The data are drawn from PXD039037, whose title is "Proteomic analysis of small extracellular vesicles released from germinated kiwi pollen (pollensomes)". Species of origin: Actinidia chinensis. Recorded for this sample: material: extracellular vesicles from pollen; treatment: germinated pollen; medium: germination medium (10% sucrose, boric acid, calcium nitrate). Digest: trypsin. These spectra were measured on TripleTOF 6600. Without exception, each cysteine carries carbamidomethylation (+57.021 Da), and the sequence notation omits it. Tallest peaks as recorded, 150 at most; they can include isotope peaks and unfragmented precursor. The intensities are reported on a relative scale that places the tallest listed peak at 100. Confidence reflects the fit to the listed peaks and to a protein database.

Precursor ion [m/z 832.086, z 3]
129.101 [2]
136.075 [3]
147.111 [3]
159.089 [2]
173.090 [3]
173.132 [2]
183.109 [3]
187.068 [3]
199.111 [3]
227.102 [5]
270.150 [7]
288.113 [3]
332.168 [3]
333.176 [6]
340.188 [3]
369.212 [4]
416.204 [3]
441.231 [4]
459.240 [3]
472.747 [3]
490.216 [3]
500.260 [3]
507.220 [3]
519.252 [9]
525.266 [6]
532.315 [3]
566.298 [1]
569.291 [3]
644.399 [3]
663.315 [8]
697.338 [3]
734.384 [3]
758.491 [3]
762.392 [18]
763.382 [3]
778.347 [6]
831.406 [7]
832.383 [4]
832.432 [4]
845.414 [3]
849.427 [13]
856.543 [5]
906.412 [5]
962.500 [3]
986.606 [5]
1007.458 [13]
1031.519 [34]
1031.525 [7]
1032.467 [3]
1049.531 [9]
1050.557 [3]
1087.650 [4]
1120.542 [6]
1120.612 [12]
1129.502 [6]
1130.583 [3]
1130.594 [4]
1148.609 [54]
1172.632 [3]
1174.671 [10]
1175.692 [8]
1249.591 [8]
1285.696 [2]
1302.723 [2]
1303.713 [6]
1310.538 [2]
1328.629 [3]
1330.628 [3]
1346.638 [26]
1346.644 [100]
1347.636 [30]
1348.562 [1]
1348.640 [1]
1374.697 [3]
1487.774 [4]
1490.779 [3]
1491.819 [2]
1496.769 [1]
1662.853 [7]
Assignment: RSQQYVSLSVPELTQQMWDAK 99%
Modifications: none | Chemical formula: C109H172N30O35S | Share of listed intensity explained: 64% | Precursor neutral mass: 2493.236 Da | Order not fixed by the main ion series: R1-Q4, Q16-M17, D19-A20
Explained peaks: y1 147.111 | y3 333.176 | y4 519.252 | y6 778.347 | y7 906.412 | y8 1007.458 | y9 1120.542 | y10 1249.591 | y11 1346.644 | b4 500.260 | b5 663.315 | b5^2 332.168 | b6 762.392 | b7 849.427 | b8 962.500 | b9 1049.531 | b9^2 525.266 | b10 1148.609 | b12 1374.697 | b13 1487.774 | y1-18 129.101 | y11-18 1328.629 | b7-18^2 416.204 | b8-18^2 472.747 | b9-18 1031.525 | b10-18 1130.594 | b10-17^2 566.298 | a10 1120.612 | internal PE 227.102 | internal PEL 340.188 | internal PELT 441.231 | internal SQQY 507.220 | internal PELTQ 569.291 | imm Y 136.075 | imm W 159.089 | y11 iso1 1347.636 | y11 iso2 1348.640